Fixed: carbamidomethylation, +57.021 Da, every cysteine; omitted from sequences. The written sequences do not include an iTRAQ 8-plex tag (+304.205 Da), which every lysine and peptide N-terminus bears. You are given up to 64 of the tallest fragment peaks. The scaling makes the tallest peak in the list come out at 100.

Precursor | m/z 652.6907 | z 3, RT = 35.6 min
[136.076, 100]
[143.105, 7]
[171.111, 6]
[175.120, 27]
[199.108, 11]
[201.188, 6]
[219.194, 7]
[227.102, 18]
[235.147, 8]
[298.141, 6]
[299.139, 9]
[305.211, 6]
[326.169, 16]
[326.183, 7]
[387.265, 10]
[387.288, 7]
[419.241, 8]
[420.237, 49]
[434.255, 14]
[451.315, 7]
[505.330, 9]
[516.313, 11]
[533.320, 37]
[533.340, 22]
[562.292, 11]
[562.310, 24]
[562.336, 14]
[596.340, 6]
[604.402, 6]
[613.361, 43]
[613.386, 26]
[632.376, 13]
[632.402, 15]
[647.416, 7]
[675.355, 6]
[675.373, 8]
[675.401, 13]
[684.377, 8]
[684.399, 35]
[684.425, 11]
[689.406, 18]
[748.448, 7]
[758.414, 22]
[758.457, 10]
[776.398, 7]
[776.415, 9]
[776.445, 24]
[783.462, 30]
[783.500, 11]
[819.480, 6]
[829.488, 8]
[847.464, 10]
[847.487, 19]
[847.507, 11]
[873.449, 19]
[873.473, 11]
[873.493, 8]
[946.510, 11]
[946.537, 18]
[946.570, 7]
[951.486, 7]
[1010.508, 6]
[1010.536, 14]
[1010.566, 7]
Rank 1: DLVGSAYYVAPEVLR
Match confidence: likely, 65%
Alternatives: DIVGSAYYVAPEVLR [long shot, 30%]
Interpreted peaks for the leading candidate:
immonium Y: 136.076
internal VA: 171.111
y1: 175.120
internal PE-CO: 199.108
internal PE: 227.102
cleaved tag: 305.211
internal PEV: 326.169
y3: 387.265
b1: 420.237
a2: 505.330
y4: 516.313
b2: 533.320
y5-NH3: 596.340
a3: 604.402
y5: 613.361
b3: 632.402
y6: 684.399
b4: 689.406
a5: 748.448
b5: 776.445
y7: 783.462
a6: 819.480
b6-H2O: 829.488
b6: 847.487
y8: 946.537
b7: 1010.536
Probable co-eluting peptide: EQIFEMPTGGAAIMR, charge 3, m/z 652.33; its peaks: y3 419.241, b2 562.310, y7 675.355, y8 776.398, y9 873.449

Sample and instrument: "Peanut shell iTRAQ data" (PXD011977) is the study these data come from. The sample was obtained from Arachis hypogaea. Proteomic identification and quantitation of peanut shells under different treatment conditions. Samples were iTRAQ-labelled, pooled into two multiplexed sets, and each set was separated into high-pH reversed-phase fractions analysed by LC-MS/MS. Recorded for this sample: run type: fraction series; material: shell; extract: high-pH reversed-phase peptide fraction; itraq channels: mixed treatment conditions. The digesting enzyme was trypsin. Acquired on TripleTOF 5600.